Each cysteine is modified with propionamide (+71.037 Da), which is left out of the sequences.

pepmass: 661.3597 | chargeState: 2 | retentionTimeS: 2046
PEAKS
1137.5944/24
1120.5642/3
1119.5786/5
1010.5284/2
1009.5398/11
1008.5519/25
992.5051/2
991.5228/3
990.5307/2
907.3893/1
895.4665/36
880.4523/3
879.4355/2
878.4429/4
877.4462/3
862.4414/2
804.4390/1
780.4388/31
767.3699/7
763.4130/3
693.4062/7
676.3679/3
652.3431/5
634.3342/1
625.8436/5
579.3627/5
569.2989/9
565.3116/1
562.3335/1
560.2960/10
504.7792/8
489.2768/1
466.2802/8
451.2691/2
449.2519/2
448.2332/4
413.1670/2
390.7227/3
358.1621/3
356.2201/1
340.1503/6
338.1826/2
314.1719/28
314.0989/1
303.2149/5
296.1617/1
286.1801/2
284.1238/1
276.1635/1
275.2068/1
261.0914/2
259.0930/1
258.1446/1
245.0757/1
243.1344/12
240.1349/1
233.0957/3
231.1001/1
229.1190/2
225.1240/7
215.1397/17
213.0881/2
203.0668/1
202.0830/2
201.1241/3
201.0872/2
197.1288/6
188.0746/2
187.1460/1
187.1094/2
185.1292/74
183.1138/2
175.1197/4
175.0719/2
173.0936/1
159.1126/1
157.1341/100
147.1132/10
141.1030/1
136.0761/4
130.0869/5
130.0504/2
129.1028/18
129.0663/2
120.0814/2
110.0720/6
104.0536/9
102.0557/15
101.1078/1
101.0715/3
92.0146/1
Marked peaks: 147.1132 y1 +K | 780.4388 y6 | 390.7227 y6^2 | 895.4665 y7 +D | 448.2332 y7^2 | 1008.5519 y8 +I | 504.7792 y8^2 | 1137.5944 y9 +E | 569.2989 y9^2 | 185.1292 b2 +LA | 314.1719 b3 +E | 129.1028 y1-18 | 130.0869 y1-17 | 763.4130 y6-17 | 878.4429 y7-17 | 991.5228 y8-17 | 1119.5786 y9-18 | 1120.5642 y9-17 | 560.2960 y9-18^2 | 296.1617 b3-18 | 157.1341 a2 | 286.1801 a3 | 173.0936 AE-28 internal | 201.0872 AE internal | 201.1241 ID-28 internal | 215.1397 EI-28 internal | 225.1240 EI-18 internal | 229.1190 ID internal | 243.1344 EI internal | 340.1503 EID-18 internal | 358.1621 EID internal | 101.1078 immonium K | 102.0557 immonium E | 104.0536 immonium M | 136.0761 immonium Y
Leading candidate: LAEIDM(ox)PYLLK
Match probability: 98%
Explained intensity: 77%
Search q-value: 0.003
Protein match: Lysozyme g-like protein 1 (LYG1, Q8N1E2)
Position in protein: 57-67
Taxon: Homo sapiens
Observed mass: 1320.705 Da
Order not fixed by the main ion series: L1-A2, M6-L10

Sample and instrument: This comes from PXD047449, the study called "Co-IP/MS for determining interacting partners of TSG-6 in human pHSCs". The analysed material came from Homo sapiens. Conditions of this sample: material: primary hepatic stellate cells; treatment: vehicle (PBS); time: 2 h; extract: anti-His tag co-immunoprecipitation. Enzyme used for proteolysis: trypsin. Peptides were fragmented with HCD and the spectra were recorded on Orbitrap Fusion.